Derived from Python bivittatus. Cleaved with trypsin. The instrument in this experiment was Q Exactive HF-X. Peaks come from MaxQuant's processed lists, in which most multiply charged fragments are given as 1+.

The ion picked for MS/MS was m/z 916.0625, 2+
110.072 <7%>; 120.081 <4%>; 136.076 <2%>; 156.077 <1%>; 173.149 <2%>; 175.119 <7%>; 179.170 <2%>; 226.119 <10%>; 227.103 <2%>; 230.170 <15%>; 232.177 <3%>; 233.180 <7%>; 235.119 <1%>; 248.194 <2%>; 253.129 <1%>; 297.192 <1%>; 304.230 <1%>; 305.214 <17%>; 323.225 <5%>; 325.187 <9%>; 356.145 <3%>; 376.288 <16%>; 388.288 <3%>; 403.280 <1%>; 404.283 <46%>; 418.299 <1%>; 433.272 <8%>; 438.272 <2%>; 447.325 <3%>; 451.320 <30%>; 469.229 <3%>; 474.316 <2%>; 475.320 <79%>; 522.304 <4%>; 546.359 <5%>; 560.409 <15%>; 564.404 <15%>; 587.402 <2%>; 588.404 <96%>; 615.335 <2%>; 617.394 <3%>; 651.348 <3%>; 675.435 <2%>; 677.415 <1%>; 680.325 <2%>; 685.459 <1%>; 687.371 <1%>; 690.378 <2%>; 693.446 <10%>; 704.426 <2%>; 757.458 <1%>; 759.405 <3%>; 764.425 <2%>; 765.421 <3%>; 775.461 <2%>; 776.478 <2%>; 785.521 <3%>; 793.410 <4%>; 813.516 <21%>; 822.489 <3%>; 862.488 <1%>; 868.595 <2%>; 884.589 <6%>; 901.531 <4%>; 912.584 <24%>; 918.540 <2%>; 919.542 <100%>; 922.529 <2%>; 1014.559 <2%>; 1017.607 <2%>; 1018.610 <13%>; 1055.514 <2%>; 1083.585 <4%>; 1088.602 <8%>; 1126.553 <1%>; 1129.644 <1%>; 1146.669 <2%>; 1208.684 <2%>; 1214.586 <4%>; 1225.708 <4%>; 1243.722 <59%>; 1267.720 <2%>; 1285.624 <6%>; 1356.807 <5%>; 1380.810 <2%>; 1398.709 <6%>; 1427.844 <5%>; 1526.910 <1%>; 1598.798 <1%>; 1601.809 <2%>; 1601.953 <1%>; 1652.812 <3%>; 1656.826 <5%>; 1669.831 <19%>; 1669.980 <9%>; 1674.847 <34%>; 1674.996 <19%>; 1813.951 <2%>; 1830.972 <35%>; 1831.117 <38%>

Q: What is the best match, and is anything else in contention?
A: (tmtpro)-VALPQVPEELK(tmtpro)
Assignment confidence: secure, 99%

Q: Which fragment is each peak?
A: internal-PQ 226.12 | internal-PE 227.10 | tag ion 305.21 | internal-PQV 325.19 | internal-PEE 356.15 | a1 376.29 | b1 404.28 | internal-LPQV 438.27 | a2 447.33 | y1 451.32 | internal-PEEL 469.23 | b2 475.32 | a3 560.41 | y2 564.40 | b3 588.40 | y3-H2O 675.44 | internal-PQVPEE 680.33 | b4 685.46 | y3 693.45 | a5 785.52 | b5 813.52 | y4 822.49 | a6 884.59 | y5-H2O 901.53 | b6 912.58 | y5 919.54 | y6 1018.61 | y7-NH3 1129.64 | y7 1146.67 | y8-H2O 1225.71 | y8 1243.72 | b9 1267.72 | y9 1356.81 | b10 1380.81 | y10 1427.84 | p 1831.12

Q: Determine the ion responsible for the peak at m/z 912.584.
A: mz=912.584; ion=b6; description=the first 6 residues (VALPQV), charge 1+

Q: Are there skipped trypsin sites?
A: It has none.

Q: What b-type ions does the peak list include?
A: b1, b2, b3, b4, b5, b6, b9 and b10.